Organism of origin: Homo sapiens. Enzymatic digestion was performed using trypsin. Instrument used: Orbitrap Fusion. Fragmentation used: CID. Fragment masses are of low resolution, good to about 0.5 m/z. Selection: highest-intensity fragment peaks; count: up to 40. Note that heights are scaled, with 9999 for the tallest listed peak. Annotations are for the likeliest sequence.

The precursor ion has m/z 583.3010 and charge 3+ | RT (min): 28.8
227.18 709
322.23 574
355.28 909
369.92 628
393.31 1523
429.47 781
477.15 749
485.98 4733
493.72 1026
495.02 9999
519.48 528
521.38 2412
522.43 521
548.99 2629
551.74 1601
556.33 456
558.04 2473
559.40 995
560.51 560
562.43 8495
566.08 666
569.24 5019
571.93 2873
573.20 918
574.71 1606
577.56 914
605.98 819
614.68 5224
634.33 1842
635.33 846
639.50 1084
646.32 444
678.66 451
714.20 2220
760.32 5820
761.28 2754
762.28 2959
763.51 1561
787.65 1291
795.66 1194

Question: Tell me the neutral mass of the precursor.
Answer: 1746.881 Da; that is (m/z − 1.00728) times 3.

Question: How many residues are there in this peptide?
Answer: A total of 13 residues.

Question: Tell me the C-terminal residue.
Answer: It is arginine (R).

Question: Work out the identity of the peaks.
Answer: 495.02 (y8++), 760.32 (b5), 614.68 (b9++), 485.98 (y8-H2O++), 762.28 (y6), 761.28 (b5 iso1), 548.99 (b8-H2O++), 558.04 (b8++), 521.38 (y4), 714.20 (b11++), 634.33 (y5), 551.74 (y9++), 393.31 (y3), 787.65 (b12++), 493.72 (b7++), 559.40 (b3), 577.56 (prec-H2O+++), 635.33 (y5 iso1), 429.47 (b6++), 322.23 (y2), 522.43 (y4 iso1), 678.66 (b10++), 646.32 (b4)

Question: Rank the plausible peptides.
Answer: (tmt)-SLESNPEQLQAM(ox)R, near certain, 99%

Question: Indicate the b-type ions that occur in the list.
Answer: b3, b4, b5, b6, b7, b8, b9, b10, b11 and b12.

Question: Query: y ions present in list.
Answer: y2, y3, y4, y5, y6, y8 and y9.